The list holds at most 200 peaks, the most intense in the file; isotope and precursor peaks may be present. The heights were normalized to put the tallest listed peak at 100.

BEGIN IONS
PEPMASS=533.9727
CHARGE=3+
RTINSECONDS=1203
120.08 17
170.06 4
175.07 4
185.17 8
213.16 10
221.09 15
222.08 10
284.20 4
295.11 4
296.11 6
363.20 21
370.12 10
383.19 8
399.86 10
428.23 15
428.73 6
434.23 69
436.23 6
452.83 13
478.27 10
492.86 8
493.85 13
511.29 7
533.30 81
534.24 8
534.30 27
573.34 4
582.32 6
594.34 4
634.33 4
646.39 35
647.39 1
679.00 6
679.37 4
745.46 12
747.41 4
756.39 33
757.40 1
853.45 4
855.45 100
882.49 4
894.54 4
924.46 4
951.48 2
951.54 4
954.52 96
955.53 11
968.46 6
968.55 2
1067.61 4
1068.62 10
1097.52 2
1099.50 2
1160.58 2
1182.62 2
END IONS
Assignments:
y3 +TSR 363.20
y4 +A 434.23
y6 +LV 646.39
y7 +V 745.46
b8 756.39
b9 +V 855.45
b9 2+ 428.23
b10 +V 954.52
b11 +L 1067.61
int LVA 284.20
int PDAV 383.19
y6 isotope 647.39
b8 isotope 757.40
b10 isotope 955.53
Best candidate: SSGLKPDAVVLVATSR
How sure: 0.90
Calculated mass: 1598.8992 Da; Matched intensity: 53%; Bonds covered: 6 of 15; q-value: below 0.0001; Precursor neutral mass: 1598.896 Da; Residues whose order the peaks leave open: S1-A8, T14-R16

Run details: The sample was digested using trypsin. Run on TripleTOF 6600+.